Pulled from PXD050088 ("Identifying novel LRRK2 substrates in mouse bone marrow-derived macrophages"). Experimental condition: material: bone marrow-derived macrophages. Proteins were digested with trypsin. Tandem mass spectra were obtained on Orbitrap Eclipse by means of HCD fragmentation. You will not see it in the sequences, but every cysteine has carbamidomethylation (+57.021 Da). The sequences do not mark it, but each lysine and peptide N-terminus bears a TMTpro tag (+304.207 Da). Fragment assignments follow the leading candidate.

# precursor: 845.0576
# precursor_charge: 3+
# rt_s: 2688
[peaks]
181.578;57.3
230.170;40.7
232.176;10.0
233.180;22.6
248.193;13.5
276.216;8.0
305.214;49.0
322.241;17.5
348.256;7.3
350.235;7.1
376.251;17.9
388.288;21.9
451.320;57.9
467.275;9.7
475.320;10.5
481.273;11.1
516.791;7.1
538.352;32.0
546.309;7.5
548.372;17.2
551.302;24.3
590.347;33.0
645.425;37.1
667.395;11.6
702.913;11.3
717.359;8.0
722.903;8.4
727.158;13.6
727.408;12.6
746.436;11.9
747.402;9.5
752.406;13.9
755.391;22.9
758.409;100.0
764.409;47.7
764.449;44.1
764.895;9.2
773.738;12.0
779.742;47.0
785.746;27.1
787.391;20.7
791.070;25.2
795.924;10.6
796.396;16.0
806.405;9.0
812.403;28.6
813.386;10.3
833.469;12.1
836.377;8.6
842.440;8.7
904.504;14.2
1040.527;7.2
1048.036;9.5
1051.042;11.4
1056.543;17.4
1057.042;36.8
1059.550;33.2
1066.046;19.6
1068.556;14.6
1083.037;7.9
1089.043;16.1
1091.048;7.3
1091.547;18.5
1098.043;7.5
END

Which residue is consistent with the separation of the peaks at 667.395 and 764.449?
They sit 97.054 apart, and that matches proline (P) (residue mass 97.053).

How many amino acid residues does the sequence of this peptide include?
17 amino acid residues.

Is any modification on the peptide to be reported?
Yes. The peptide carries the following: phosphorylation on S8, oxidation on M9 and phosphorylation on S13.

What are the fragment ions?
y1 +K 451.320 | y2 +S 538.352 | y3 +E 667.395 | y4 +P 764.449 | b1 +A 376.251 | b2 +V 475.320 | b3 +D 590.347 | b6(2+) +TNR 481.273 | b7(2+) +A 516.791 | y4-H2O 746.436 | y5-H3PO4 833.469 | y6-H3PO4 904.504 | b8-H3PO4(2+) 551.302 | b11-H3PO4(2+) 717.359 | b13-H3PO4(2+) 836.377 | a1 348.256 | parent-H3PO4(3+) 812.403 | tag ion 305.214

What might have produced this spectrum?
{"AVDTNRAS[Phospho]M[Oxidation]GQAS[Phospho]PESK": "high, 98%"}

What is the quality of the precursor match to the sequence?
Taking 845.0599 as the calculated m/z, the error equals -2.7 ppm.